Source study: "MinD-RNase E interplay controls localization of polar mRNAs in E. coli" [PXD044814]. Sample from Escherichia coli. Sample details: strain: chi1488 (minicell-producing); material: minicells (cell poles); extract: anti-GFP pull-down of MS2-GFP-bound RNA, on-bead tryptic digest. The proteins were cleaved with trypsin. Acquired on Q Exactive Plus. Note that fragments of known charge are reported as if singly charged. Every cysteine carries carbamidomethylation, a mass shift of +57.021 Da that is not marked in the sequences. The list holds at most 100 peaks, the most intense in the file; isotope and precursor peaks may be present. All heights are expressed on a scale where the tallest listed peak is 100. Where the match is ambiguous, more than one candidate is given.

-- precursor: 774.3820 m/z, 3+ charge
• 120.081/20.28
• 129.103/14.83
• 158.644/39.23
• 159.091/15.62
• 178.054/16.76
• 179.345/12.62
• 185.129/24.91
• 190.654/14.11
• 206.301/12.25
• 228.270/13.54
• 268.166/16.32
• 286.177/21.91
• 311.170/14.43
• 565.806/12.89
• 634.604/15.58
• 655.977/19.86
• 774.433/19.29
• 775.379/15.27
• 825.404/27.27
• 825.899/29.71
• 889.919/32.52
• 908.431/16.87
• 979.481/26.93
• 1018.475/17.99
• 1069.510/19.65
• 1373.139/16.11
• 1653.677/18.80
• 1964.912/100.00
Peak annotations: 825.404 -> y14²⁺, 889.919 -> y15²⁺ +E, 1964.912 -> y16 +W, 1018.475 -> y17²⁺ +A, 185.129 -> b2 +LA, 286.177 -> b3 +T, 268.166 -> b3-H2O, 120.081 -> immonium F, 159.091 -> immonium W, 825.899 -> y14²⁺ M+1
First choice: LATAWEGFTKGDWQNEVNVR (0.90)
Mods: none
Mass error: +0.2 ppm
Share of listed intensity explained: 49%
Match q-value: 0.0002
Species: Escherichia coli